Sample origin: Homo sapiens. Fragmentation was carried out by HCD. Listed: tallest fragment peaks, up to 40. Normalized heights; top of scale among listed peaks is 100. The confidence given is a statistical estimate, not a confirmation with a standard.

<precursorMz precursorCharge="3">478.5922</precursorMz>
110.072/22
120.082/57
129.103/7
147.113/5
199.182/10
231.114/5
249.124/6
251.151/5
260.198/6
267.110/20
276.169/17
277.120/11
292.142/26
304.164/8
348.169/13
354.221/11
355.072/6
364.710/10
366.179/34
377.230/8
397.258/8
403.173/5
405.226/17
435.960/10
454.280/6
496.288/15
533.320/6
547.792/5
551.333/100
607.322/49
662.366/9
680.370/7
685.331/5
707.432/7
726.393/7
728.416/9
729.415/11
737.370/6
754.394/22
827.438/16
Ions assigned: y1 +K (147.113), y2 +I (260.198), y3 +H (397.258), y4 +G (454.280), y5 +P (551.333), y5++ (276.169), y6 +E (680.370), y7 +F (827.438), b2 +HE (267.110), b3 +V (366.179), b5 +LQ (607.322), b5++ (304.164), b6 +F (754.394), y1-H2O (129.103), y6-H2O (662.366), b3-H2O (348.169), b6-NH3 (737.370), a6 (726.393), FE-CO internal (249.124), HI internal (251.151), FE internal (277.120), PGH internal (292.142), PGHI internal (405.226), H immonium (110.072), F immonium (120.082)
Ranking:
* HEVLQFEPGHIK [0.99]
Mods: none
Formula: C66H100N18O18
Calculated monoisotopic mass: 1432.7463 Da
Mass error: +5.9 ppm
Bonds covered: 9 of 11
Organism: Homo sapiens
Precursor neutral mass: 1432.755 Da
Order not shown by the fragments: H1-E2, L4-Q5